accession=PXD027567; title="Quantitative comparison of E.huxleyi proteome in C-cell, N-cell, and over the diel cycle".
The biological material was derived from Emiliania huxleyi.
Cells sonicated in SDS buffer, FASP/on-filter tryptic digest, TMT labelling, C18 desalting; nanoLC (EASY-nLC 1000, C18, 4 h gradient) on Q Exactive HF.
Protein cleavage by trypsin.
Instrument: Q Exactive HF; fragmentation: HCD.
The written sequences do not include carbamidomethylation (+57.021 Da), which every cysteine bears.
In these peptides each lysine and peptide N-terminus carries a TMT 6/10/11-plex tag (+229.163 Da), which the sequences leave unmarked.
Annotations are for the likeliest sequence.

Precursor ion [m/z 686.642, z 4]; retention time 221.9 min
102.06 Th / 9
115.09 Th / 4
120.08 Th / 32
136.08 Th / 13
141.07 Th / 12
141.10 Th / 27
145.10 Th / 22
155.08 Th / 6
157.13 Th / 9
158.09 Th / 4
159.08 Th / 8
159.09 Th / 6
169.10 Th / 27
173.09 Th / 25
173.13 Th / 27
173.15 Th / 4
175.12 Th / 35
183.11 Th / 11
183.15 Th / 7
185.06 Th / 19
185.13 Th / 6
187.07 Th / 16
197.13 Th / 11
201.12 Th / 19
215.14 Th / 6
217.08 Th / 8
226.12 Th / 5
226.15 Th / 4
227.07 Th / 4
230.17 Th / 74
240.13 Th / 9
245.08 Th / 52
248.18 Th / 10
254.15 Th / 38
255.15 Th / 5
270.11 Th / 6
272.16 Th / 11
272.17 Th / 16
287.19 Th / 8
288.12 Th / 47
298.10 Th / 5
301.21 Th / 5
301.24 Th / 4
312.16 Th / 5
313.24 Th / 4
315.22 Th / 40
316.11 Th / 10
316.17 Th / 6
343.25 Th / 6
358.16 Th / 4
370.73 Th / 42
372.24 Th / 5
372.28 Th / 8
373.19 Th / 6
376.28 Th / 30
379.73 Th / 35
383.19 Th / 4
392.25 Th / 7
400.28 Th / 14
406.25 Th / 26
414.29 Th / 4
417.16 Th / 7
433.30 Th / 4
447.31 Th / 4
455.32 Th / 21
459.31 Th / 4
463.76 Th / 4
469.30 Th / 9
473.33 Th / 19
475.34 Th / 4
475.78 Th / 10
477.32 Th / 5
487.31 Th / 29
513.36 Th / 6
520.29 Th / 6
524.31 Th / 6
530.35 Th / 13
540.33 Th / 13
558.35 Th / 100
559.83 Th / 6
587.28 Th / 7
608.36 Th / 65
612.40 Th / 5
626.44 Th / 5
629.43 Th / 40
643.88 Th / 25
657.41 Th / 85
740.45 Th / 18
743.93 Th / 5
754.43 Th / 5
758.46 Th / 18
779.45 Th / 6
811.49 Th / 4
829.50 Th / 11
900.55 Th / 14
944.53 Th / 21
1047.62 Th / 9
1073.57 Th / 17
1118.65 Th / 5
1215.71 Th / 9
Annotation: 175.12: y1, 272.17: y2, 629.43: y3, 315.22: y3++, 900.55: y6, 1047.62: y7, 524.31: y7++, 1118.65: y8, 559.83: y8++, 1215.71: y9, 608.36: y9++, 643.88: y10++, 743.93: y12++, 779.45: y13++, 287.19: b1, 400.28: b2, 487.31: b3, 558.35: b4, 657.41: b5, 758.46: b6, 829.50: b7, 944.53: b8, 1073.57: b9, 158.09: y1-NH3, 255.15: y2-NH3, 612.40: y3-NH3, 469.30: b3-H2O, 540.33: b4-H2O, 740.45: b6-H2O, 811.49: b7-H2O, 372.28: a2, 459.31: a3, 530.35: a4, 141.07: int SA-H2O, 141.10: int AP-CO, 145.10: int TA-CO, 155.08: int TA-H2O, 157.13: int IA-CO, 159.08: int SA, 169.10: int AP, 173.09: int TA, 173.13: int LS-CO, 183.11: int LS-H2O, 185.13: int IA, 187.07: int AD, 201.12: int LS, 217.08: int DE-CO, 227.07: int DE-H2O, 240.13: int APA, 245.08: int DE, 254.15: int LSA-H2O, 270.11: int TAD-H2O, 272.16: int LSA, 288.12: int TAD, 298.10: int ADE-H2O, 316.11: int ADE, 316.17: int PAF, 358.16: int DEI, 373.19: int PAFG, 417.16: int TADE, 455.32: int KP, 587.28: int PAFGVD, 102.06: Imm-E, 120.08: Imm-F, 230.17: cleaved tag
Assignment: GLSAVTADEIASLAPAFGVDKPR, 0.99
Formula: C117[13C]8H205N29[15N]2O37; Theoretical neutral mass: 2742.5322 Da; Matched intensity: 78%